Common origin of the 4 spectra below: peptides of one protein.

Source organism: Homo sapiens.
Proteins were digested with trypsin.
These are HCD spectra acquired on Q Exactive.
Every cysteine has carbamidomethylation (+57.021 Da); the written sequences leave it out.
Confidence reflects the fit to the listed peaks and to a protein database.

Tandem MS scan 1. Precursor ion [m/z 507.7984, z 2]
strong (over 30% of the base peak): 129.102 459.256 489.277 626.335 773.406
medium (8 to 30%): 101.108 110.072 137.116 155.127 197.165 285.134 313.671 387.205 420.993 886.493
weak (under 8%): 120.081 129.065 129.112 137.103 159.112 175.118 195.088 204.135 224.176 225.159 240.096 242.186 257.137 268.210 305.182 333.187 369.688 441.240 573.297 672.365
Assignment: KIFHGVGTR
Confidence in the match: 90%
Explained peaks:
y7	773.406
y5	489.277
y6	626.335
y8	886.493
y6(2+)	313.671
imm. H	110.072
internal FH	285.134
y7(2+)	387.205
a1	101.108
b2-H2O	224.176
b2	242.186
y1	175.118
imm. F	120.081
imm. R	129.112
internal FH-CO	257.137
y3	333.187
b2-NH3	225.159
internal HG	195.088

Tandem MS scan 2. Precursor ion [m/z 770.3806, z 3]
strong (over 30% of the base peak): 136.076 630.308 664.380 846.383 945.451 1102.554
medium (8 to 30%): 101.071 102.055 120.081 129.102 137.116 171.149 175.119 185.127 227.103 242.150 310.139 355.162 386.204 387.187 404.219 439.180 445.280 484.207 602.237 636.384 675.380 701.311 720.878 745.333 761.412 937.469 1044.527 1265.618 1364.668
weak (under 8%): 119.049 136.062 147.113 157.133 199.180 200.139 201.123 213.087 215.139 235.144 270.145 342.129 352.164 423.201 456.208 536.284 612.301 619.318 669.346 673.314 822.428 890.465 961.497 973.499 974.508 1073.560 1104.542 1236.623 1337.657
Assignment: KAGFFLPPDEYVVTDPEQEK
Confidence in the match: 99%
Explained peaks:
y5	630.308
imm. Y	136.076
y8	945.451
b6	664.380
b10	1102.554
y7	846.383
b3-H2O(2+)	120.081
internal PPDE	439.180
y6	745.333
b11	1265.618
internal PEQ	355.162
y1-H2O	129.102
y9	1044.527
internal PPD	310.139
y3	404.219
y3-NH3	387.187
internal PE	227.103
internal PPDEYV	701.311
imm. Q	101.071
y3-H2O	386.204
imm. E	102.055
a6	636.384
internal PDE	342.129
y1	147.113
b2	200.139
internal PD	213.087
internal GFF	352.164
y5-H2O	612.301
internal VT	201.123
internal AGFF	423.201

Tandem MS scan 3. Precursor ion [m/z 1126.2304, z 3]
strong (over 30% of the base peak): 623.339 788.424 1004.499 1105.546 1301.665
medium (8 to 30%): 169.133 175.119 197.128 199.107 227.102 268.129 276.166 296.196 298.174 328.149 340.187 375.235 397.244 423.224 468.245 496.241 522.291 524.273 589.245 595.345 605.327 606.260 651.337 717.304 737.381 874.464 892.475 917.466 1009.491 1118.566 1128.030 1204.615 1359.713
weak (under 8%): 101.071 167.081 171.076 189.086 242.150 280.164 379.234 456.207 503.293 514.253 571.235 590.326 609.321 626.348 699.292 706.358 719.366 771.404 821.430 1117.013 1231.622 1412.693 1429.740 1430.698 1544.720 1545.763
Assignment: TPEPVVPTAPELQPSTSTDQPVTSEPTSQVTR
Confidence in the match: 99%
Explained peaks:
y7	788.424
y12	1301.665
b6	623.339
y10	1105.546
y9	1004.499
b9	892.475
internal PE	227.102
b13	1359.713
internal PELQ	468.245
internal PV-CO	169.133
internal PV	197.128
y8	917.466
b5	524.273
b2	199.107
internal PSTSTD	589.245
a6	595.345
b6-H2O	605.327
b3	328.149
b11	1118.566
internal PVV	296.196
y2	276.166
internal VPT	298.174
y12(2+)	651.337
internal PEL	340.187
b9-H2O	874.464
internal PEPVV	522.291
y1	175.119
y11	1204.615
internal VVPT	397.244
internal PEPV	423.224
internal PTAPE	496.241
y19(2+)	1009.491
y3	375.235
internal ST-H2O	171.076
internal PTAPEL	609.321
imm. Q	101.071
internal VPT-H2O	280.164
y13-NH3	1412.693
y5	590.326
y13-H2O(2+)	706.358
internal ST	189.086
y7-NH3	771.404
y4	503.293
internal PVTSE	514.253
internal LQ	242.150

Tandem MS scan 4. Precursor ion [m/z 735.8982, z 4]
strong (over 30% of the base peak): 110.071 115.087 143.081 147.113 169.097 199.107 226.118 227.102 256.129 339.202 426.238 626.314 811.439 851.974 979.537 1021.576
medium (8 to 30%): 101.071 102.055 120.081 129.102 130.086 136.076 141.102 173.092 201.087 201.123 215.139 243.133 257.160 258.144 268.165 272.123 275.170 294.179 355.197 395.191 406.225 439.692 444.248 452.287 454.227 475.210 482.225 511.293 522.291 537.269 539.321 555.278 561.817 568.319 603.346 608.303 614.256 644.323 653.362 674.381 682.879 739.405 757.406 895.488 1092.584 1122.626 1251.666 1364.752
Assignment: AAESLTAIPEPASPQLLETPIHASQIQK
Confidence in the match: 99%
Explained peaks:
internal PE	227.102
internal PQ	226.118
internal TP	199.107
internal PAS	256.129
imm. H	110.071
y9	1021.576
a2	115.087
b2	143.081
internal PA	169.097
y15(2+)	851.974
b7-H2O	626.314
internal PQL	339.202
y18(2+)	979.537
y7	811.439
y1	147.113
y1-H2O	129.102
imm. Q	101.071
internal PA-CO	141.102
y15(3+)	568.319
y6	674.381
y10	1122.626
y11	1251.666
y2-NH3	258.144
y1-NH3	130.086
y20(2+)	1092.584
b7	644.323
internal PEPA	395.191
y18(3+)	653.362
y5	603.346
internal PEPAS	482.225
y10(2+)	561.817
y12	1364.752
b6-H2O	555.278
imm. E	102.055
internal TA	173.092
y2	275.170
b3	272.123
y7(2+)	406.225
internal AE	201.087
b8	757.406
y16(2+)	895.488
y12(2+)	682.879
internal LT	215.139
internal LE	243.133
internal SL	201.123
b5-H2O	454.227
y2-H2O	257.160
y9(2+)	511.293
internal PQLL	452.287

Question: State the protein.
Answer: Mediator of DNA damage checkpoint protein 1 (MDC1, Q14676).